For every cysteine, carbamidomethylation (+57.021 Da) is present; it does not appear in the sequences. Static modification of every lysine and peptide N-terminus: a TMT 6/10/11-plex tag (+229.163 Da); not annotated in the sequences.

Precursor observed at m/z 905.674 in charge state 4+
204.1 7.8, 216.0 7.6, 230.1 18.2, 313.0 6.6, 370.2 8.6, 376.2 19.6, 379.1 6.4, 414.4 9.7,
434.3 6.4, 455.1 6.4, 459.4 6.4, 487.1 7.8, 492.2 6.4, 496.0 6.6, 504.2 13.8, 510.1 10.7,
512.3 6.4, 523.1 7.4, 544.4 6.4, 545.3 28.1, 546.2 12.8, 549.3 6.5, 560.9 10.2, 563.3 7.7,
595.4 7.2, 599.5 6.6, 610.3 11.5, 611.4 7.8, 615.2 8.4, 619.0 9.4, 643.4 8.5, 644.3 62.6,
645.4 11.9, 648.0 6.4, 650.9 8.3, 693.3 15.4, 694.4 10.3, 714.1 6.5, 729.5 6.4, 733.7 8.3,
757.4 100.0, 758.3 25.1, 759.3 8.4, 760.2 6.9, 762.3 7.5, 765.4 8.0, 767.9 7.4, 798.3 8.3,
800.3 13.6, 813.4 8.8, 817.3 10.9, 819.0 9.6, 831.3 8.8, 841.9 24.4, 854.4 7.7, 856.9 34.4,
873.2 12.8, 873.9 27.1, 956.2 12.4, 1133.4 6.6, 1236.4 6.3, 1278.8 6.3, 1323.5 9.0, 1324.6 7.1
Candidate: unidentified

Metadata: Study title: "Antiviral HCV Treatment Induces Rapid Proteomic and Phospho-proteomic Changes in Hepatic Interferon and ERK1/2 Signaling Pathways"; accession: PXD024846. Sample species: Homo sapiens. Sample conditions: material: liver biopsy; clinical group: chronic hepatitis C virus infection; treatment: before and after direct-acting antiviral therapy mixed in TMT plex. The instrument used was Orbitrap Fusion. Low-resolution MS/MS; allow 0.5 m/z on fragment masses.